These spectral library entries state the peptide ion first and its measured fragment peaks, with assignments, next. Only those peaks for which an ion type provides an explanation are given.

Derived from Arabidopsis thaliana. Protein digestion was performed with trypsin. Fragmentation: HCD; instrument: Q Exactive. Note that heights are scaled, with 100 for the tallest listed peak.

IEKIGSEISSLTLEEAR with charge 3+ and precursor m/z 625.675
173.129; 4% IS-CO internal | 175.072; 2% SS internal | 175.119; 7% y1+ | 201.123; 7% IS internal | 215.139; 17% a2+
217.083; 2% SE internal | 243.134; 11% b2+ | 246.157; 15% y2+ | 309.167; 4% y5++ | 359.690; 7% y6++
371.229; 5% b3+ | 375.199; 14% y3+ | 379.208; 6% b7++ | 387.188; 4% IGSE internal | 416.233; 2% y7++
435.751; 7% b8++ | 450.743; 4% y8-H2O++ | 470.263; 5% b9-H2O++ | 479.267; 5% b9++ | 484.314; 4% b4+
486.230; 2% y4-H2O+ | 494.261; 4% y9-H2O++ | 504.242; 49% y4+ | 513.778; 9% b10-H2O++ | 522.782; 5% b10++
541.337; 3% b5+ | 570.320; 4% b11-H2O++ | 617.326; 54% y5+ | 619.676; 10% p-H2O+++ | 620.005; 16% p-NH3+++
628.366; 7% b6+ | 629.849; 6% b12++ | 700.365; 3% y6-H2O+ | 718.374; 100% y6+ | 729.419; 2% a7+
739.398; 3% b7-H2O+ | 757.410; 22% b7+ | 808.439; 4% y15-NH3++ | 816.945; 7% y15++ | 831.458; 19% y7+
870.496; 9% b8+ | 881.469; 4% y16++ | 900.480; 4% y8-H2O+ | 918.489; 24% y8+ | 939.515; 3% b9-H2O+
957.530; 6% b9+ | 987.515; 5% y9-H2O+ | 1005.521; 27% y9+ | 1026.549; 11% b10-H2O+ | 1044.553; 12% b10+
1157.646; 3% b11+ | 1158.646; 3% b11+ 13C | 1258.695; 3% b12+ | 1259.696; 3% b12+ 13C
Probability: 99%

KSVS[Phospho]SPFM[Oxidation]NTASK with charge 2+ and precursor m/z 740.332
198.124; 2% b2-H2O+ | 216.134; 4% b2+ | 234.145; 8% y2+ | 305.182; 2% y3+ | 315.203; 2% b3+
384.223; 4% b4-H3PO4+ | 406.231; 1% y4+ | 471.256; 4% b5-H3PO4+ | 520.273; 2% y5+ | 569.232; 1% b5+
579.237; 1% b10-H2O++ | 583.780; 3% y11-H3PO4++ | 618.290; 1% b12-H3PO4++ | 627.295; 2% y12-H3PO4++ | 691.343; 100% p-H3PO4++
708.332; 10% p-CH4SO++ | 715.380; 1% b7-H3PO4+ | 731.325; 7% p-H2O++ | 814.377; 1% y7+ | 847.434; 4% y8-CH4SO+
862.413; 1% b8-H3PO4+ | 911.430; 7% y8+ | 934.465; 2% y9-CH4SO+ | 998.456; 4% y9+ | 1067.481; 3% y10-H3PO4+
1148.544; 2% b11-H3PO4+ | 1165.458; 1% y10+ | 1235.565; 2% b12-H3PO4+ | 1253.581; 4% y12-H3PO4+ | 1351.564; 2% y12+
Probability: 90%
Alternative assignments: KSVSS[Phospho]PFM[Oxidation]NTASK (prob. 5%)

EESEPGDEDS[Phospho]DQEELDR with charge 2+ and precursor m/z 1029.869
175.119; 9% y1+ | 189.088; 1% ES-CO internal | 199.071; 11% ES-H2O internal | 217.082; 9% ES internal | 231.098; 4% a2+
241.082; 6% b2-H2O+ | 259.092; 9% b2+ | 270.108; 7% PGD internal | 290.146; 7% y2+ | 314.135; 1% SEP internal
328.114; 10% b3-H2O+ | 346.125; 4% b3+ | 371.157; 1% SEPG internal | 399.151; 5% EPGD internal | 403.230; 9% y3+
447.173; 1% a4+ | 457.156; 9% b4-H2O+ | 475.167; 9% b4+ | 514.178; 6% PGDED internal | 532.273; 8% y4+
661.315; 5% y5+ | 743.800; 51% y13-H3PO4++ | 772.346; 1% y6-NH3+ | 783.781; 5% y13-H2O++ | 784.281; 6% y13-NH3++
789.374; 7% y6+ | 792.788; 100% y13++ | 857.310; 6% y14++ | 873.313; 1% b8+ | 891.821; 2% y15-H2O++
900.825; 6% y15++ | 904.398; 4% y7+ | 973.421; 4% y8-H3PO4+ | 980.879; 8% p-H3PO4++ | 1020.860; 5% p-H2O++
1071.402; 6% y8+ | 1088.449; 8% y9-H3PO4+ | 1186.425; 4% y9+ | 1217.490; 5% y10-H3PO4+ | 1297.462; 4% y10-H2O+
1315.471; 3% y10+ | 1332.524; 2% y11-H3PO4+ | 1389.540; 4% y12-H3PO4+ | 1430.492; 3% y11+ | 1486.592; 26% y13-H3PO4+
1566.559; 2% y13-H2O+ | 1584.569; 32% y13+ | 1800.639; 1% y15+
Probability: 99%

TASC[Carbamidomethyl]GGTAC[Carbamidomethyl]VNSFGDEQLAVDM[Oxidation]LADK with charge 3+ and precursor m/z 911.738
216.099; 6% GGT internal | 217.083; 6% DE-CO internal | 240.098; 10% EQ-H2O internal | 245.077; 15% DE internal | 258.110; 6% EQ internal
260.124; 6% b3+ | 262.140; 21% y2+ | 333.177; 21% y3+ | 420.156; 5% b4+ | 430.158; 8% GDEQ internal
446.262; 12% y4+ | 496.261; 7% y9++ | 516.188; 6% b6-H2O+ | 593.298; 11% y5+ | 617.234; 7% b7-H2O+
635.251; 9% b7+ | 644.329; 9% y6-CH4SO+ | 688.271; 16% b8-H2O+ | 706.285; 12% b8+ | 708.325; 55% y6+
743.395; 9% y7-CH4SO+ | 784.374; 8% y14++ | 807.394; 58% y7+ | 814.434; 19% y8-CH4SO+ | 848.305; 8% b9-H2O+
866.311; 14% b9+ | 878.431; 100% y8+ | 905.733; 6% p-H2O+++ | 927.513; 13% y9-CH4SO+ | 947.375; 11% b10-H2O+
965.384; 20% b10+ | 991.516; 44% y9+ | 1079.429; 10% b11+ | 1119.574; 17% y10+ | 1148.448; 8% b12-H2O+
1166.458; 14% b12+ | 1248.618; 7% y11+ | 1295.520; 5% b13-H2O+ | 1313.527; 8% b13+ | 1356.662; 6% y13-CH4SO+
1363.644; 6% y12+ | 1420.663; 26% y13+ | 1485.566; 5% b15+ | 1614.629; 5% b16+
Probability: 90%